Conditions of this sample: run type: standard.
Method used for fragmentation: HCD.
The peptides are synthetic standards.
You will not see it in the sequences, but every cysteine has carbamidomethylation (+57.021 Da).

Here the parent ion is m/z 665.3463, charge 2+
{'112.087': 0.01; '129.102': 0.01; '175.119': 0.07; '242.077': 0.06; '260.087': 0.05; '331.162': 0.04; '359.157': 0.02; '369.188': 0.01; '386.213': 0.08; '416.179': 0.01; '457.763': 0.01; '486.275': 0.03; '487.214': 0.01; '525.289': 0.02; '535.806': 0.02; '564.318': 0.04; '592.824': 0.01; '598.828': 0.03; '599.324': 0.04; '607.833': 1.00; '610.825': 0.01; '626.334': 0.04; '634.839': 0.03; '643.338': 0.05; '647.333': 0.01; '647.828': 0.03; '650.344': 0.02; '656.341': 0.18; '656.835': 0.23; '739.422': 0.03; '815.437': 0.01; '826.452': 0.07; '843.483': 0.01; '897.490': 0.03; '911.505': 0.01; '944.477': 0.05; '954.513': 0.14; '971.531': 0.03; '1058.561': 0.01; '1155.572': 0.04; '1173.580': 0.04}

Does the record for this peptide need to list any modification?
No, none.

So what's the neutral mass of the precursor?
From (m/z − 1.00728) × 2 we get 1328.678 Da.

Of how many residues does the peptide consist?
It has 13 residues.

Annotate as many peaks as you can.
imm R-NH3 112.087; y1 175.119; b3-H2O 242.077; b3 260.087; a4 331.162; b4 359.157; y3-NH3 369.188; y3 386.213; b5 416.179; y8++ 457.763; y9++ 486.275; b6 487.214; y4-NH3 525.289; y10++ 535.806; y11++ 564.318; y12-H2O++ 598.828; y12-NH3++ 599.324; y12++ 607.833; y5-NH3 626.334; p-H2O++ 656.341; p-NH3++ 656.835; y6-NH3 739.422; y7-NH3 826.452; y7 843.483; y8-NH3 897.490; b10 944.477; y9-NH3 954.513; y9 971.531; b12 1155.572

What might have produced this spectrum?
  DSGVGASLTRPNR - 0.99

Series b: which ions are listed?
b3, b4, b5, b6, b10 and b12.

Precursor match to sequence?
Against the calculated m/z of 665.3471, the error is -1.2 ppm.

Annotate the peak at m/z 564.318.
Ion y11++ is the peak at m/z 564.318: the last 11 residues (GVGASLTRPNR), charge 2+.